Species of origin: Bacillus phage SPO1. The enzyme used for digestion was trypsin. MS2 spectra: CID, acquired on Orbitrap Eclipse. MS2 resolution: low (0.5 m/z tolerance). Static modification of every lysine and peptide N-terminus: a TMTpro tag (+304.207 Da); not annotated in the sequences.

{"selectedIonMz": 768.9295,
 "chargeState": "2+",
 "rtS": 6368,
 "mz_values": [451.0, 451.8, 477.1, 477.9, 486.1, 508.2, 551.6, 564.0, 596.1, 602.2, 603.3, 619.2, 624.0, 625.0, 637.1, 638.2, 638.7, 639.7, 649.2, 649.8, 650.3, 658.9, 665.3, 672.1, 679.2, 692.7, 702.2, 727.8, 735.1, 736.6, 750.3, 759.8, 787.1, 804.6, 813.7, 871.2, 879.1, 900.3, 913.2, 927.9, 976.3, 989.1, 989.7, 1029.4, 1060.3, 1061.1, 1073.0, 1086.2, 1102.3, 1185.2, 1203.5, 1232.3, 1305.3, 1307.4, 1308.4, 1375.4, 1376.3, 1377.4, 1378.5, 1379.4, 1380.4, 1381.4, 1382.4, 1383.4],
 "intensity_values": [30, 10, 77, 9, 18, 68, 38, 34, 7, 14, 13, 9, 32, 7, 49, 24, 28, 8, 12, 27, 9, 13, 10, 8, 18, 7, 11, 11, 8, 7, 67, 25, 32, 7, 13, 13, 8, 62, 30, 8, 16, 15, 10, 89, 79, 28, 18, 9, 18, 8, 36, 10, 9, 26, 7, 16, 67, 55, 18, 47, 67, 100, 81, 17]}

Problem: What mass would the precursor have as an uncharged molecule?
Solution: Using (m/z − 1.00728) × 2, the mass is 1535.844 Da.

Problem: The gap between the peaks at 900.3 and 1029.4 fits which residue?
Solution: The interval measures 129.1 and matches glutamate (E), residue mass 129.0.

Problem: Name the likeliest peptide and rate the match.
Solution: GDFYIEGK
Confidence: firm
Alternative assignments: n/a

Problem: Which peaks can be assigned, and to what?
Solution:
451.0  y1
508.2  y2
637.1  y3
750.3  y4
913.2  y5
1060.3  y6
477.1  b2
624.0  b3
787.1  b4
900.3  b5
1029.4  b6
1086.2  b7
619.2  y3-H2O
596.1  a3
759.8  prec-H2O(2+)
477.9  b2 iso1
625.0  b3 iso1
638.2  y3 iso1
1061.1  y6 iso1

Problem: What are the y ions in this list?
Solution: y1, y2, y3, y4, y5 and y6.

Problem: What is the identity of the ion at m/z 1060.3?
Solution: The peak at m/z 1060.3 belongs to y6, i.e. the last 6 residues (FYIEGK), charge 1+.